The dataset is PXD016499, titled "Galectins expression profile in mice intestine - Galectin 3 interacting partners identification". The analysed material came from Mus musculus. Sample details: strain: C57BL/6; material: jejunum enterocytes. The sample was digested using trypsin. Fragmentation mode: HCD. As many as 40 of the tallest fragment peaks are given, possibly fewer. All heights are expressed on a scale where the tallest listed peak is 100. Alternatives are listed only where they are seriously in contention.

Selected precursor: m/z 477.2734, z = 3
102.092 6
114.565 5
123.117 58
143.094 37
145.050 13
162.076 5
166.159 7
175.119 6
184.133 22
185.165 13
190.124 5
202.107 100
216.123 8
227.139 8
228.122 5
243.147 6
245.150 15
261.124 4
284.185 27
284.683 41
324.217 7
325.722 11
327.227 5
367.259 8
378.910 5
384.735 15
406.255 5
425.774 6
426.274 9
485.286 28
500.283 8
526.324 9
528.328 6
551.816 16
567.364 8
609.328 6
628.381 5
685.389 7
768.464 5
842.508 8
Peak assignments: {"y1": 175.119, "a2": 185.165, "y4": 500.283, "y9^2+": 551.816, "y10^2+": 609.328, "y5": 628.381, "y7": 842.508}
First choice: VLDP[Oxidation]FTIKPLDR (prob. 0.40)
Measured neutral mass: 1428.798 Da